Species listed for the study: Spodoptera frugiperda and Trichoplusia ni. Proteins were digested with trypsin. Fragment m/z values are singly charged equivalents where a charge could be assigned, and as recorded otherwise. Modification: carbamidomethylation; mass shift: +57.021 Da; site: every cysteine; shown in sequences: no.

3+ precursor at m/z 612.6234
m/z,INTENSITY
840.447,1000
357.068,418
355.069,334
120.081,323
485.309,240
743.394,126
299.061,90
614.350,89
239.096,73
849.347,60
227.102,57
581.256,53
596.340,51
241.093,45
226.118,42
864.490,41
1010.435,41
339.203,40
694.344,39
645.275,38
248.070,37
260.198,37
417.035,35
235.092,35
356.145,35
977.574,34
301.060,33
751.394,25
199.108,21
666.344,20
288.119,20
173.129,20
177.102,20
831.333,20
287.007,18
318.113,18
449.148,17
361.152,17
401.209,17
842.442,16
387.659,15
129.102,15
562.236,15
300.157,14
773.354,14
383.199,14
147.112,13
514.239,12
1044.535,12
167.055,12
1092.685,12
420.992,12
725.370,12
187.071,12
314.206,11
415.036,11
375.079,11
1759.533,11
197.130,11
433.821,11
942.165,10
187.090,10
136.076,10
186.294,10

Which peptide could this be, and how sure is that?
MMGELTEGFPEEPQIK
Confidence in the match: almost certain

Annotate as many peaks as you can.
840.447 y(7), 120.081 imm. F, 485.309 y(4), 743.394 y(6), 614.350 y(5), 849.347 b(8), 227.102 int PE, 581.256 int PEEPQ, 596.340 y(5)-H2O, 226.118 int PQ, 339.203 int PQI, 694.344 int PEEPQI, 645.275 b(6)-H2O, 260.198 y(2), 235.092 a(2), 356.145 int PEE, 199.108 int PE-CO, 288.119 int TEG, 831.333 b(8)-H2O, 318.113 int MGE, 449.148 b(4), 129.102 y(1)-H2O, 562.236 b(5), 300.157 int GEL, 147.112 y(1), 1044.535 y(9), 187.071 int GE

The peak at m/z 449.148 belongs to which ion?
That's b(4) at m/z 449.148, in other words the first 4 residues (MMGE), charge 1+.

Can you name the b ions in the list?
b4, b5 and b8.

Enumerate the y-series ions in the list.
y1, y2, y4, y5, y6, y7 and y9.